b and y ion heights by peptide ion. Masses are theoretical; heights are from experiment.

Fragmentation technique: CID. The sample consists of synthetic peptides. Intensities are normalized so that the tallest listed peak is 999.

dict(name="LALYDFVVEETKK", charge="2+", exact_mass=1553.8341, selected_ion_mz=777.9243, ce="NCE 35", ms2=[(1441.757, 12, "y12"), (1408.736, 21, "b12"), (1370.720, 119, "y11"), (1280.641, 26, "b11"), (1257.636, 428, "y10"), (1179.593, 35, "b10"), (1094.573, 616, "y9"), (1050.551, 53, "b9"), (979.546, 485, "y8"), (921.508, 52, "b8"), (832.477, 332, "y7"), (822.440, 87, "b7"), (733.409, 480, "y6"), (723.371, 59, "b6"), (721.382, 309, "y12^2"), (685.864, 999, "y11^2"), (634.341, 249, "y5"), (629.322, 353, "y10^2"), (576.303, 76, "b5"), (547.790, 38, "y9^2"), (505.298, 110, "y4"), (490.277, 21, "y8^2"), (461.276, 31, "b4"), (376.255, 71, "y3"), (367.208, 6, "y6^2"), (298.213, 75, "b3"), (275.208, 20, "y2")])

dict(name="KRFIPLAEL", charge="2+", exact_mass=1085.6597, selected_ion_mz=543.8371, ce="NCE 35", ms2=[(958.572, 10, "y8"), (955.572, 30, "b8"), (826.530, 245, "b7"), (802.471, 3, "y7"), (755.493, 133, "b6"), (655.403, 7, "y6"), (642.409, 17, "b5"), (545.356, 1, "b4"), (479.790, 4, "y8^2"), (478.290, 999, "b8^2"), (445.266, 17, "y4"), (432.272, 26, "b3"), (413.769, 86, "b7^2"), (378.250, 17, "b6^2"), (332.182, 38, "y3"), (285.203, 14, "b2"), (273.182, 1, "b4^2"), (261.145, 31, "y2")])

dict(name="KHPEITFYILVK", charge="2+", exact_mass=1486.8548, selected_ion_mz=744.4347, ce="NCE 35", ms2=[(1359.767, 20, "y11"), (1341.757, 34, "b11"), (1242.688, 17, "b10"), (1222.708, 462, "y10"), (1129.604, 37, "b9"), (1125.655, 26, "y9"), (1016.520, 13, "b8"), (996.613, 21, "y8"), (883.529, 16, "y7"), (853.457, 7, "b7"), (782.481, 8, "y6"), (706.388, 15, "b6"), (680.387, 999, "y11^2"), (671.382, 361, "b11^2"), (635.413, 21, "y5"), (621.848, 41, "b10^2"), (611.858, 61, "y10^2"), (605.341, 14, "b5"), (565.306, 14, "b9^2"), (563.331, 4, "y9^2"), (492.257, 6, "b4"), (472.349, 10, "y4"), (442.268, 4, "y7^2"), (427.232, 10, "b7^2"), (363.214, 3, "b3"), (359.265, 16, "y3"), (266.161, 49, "b2"), (246.181, 2, "y2")])

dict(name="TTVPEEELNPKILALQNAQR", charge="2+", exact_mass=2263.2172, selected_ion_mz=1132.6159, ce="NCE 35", ms2=[(1963.061, 34, "y17"), (1962.054, 3, "b18"), (1891.017, 4, "b17"), (1866.008, 7, "y16"), (1776.974, 6, "b16"), (1736.965, 18, "y15"), (1648.916, 17, "b15"), (1607.923, 48, "y14"), (1535.832, 31, "b14"), (1478.880, 84, "y13"), (1464.794, 46, "b13"), (1365.796, 165, "y12"), (1351.710, 94, "b12"), (1251.753, 543, "y11"), (1238.626, 11, "b11"), (1154.700, 22, "y10"), (1110.531, 128, "b10"), (1045.560, 6, "b19^2"), (1031.568, 145, "y18^2"), (1026.605, 148, "y9"), (1013.479, 39, "b9"), (982.034, 999, "y17^2"), (933.508, 22, "y16^2"), (913.521, 297, "y8"), (899.436, 26, "b8"), (868.986, 79, "y15^2"), (804.465, 37, "y14^2"), (800.437, 160, "y7"), (786.352, 18, "b7"), (768.419, 33, "b14^2"), (729.400, 94, "y6"), (683.402, 13, "y12^2"), (676.359, 10, "b12^2"), (657.309, 4, "b6"), (626.380, 10, "y11^2"), (616.316, 58, "y5"), (528.266, 3, "b5"), (488.258, 15, "y4"), (399.224, 3, "b4"), (374.215, 10, "y3")])

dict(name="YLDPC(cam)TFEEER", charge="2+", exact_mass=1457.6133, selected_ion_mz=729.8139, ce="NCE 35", ms2=[(1295.557, 4, "y10"), (1284.509, 17, "b10"), (1182.473, 519, "y9"), (1155.466, 23, "b9"), (1067.446, 999, "y8"), (1026.424, 29, "b8"), (970.393, 37, "y7"), (897.381, 40, "b7"), (810.363, 74, "y6"), (750.313, 31, "b6"), (709.315, 79, "y5"), (649.265, 24, "b5"), (648.282, 14, "y10^2"), (591.740, 428, "y9^2"), (562.247, 60, "y4"), (534.227, 544, "y8^2"), (489.234, 5, "b4"), (485.700, 16, "y7^2"), (433.204, 35, "y3"), (392.182, 272, "b3"), (355.161, 3, "y5^2"), (304.162, 30, "y2"), (277.155, 121, "b2")])

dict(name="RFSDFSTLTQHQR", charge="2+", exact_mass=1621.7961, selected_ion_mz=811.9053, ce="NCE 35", ms2=[(1466.702, 65, "y12"), (1448.692, 80, "b12"), (1320.633, 66, "b11"), (1319.634, 39, "y11"), (1232.602, 19, "y10"), (1183.574, 83, "b10"), (1117.575, 999, "y9"), (1055.516, 32, "b9"), (970.506, 58, "y8"), (954.468, 32, "b8"), (883.474, 27, "y7"), (841.384, 21, "b7"), (782.427, 112, "y6"), (740.336, 21, "b6"), (733.855, 52, "y12^2"), (724.849, 114, "b12^2"), (669.343, 57, "y5"), (660.820, 38, "b11^2"), (653.304, 41, "b5"), (592.291, 6, "b10^2"), (568.295, 39, "y4"), (559.291, 9, "y9^2"), (528.261, 5, "b9^2"), (506.236, 719, "b4"), (485.757, 3, "y8^2"), (442.241, 6, "y7^2"), (440.236, 33, "y3"), (421.196, 4, "b7^2"), (391.209, 24, "b3"), (304.177, 15, "b2"), (303.178, 13, "y2")])

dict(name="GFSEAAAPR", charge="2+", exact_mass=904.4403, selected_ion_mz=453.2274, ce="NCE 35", ms2=[(848.426, 1, "y8"), (731.336, 18, "b8"), (701.358, 541, "y7"), (634.283, 514, "b7"), (614.326, 183, "y6"), (563.246, 673, "b6"), (492.209, 448, "b5"), (485.283, 576, "y5"), (424.717, 20, "y8^2"), (421.172, 196, "b4"), (414.246, 819, "y4"), (351.182, 346, "y7^2"), (343.209, 999, "y3"), (292.129, 118, "b3"), (272.172, 671, "y2"), (243.145, 5, "y5^2"), (205.097, 176, "b2"), (175.119, 22, "y1")])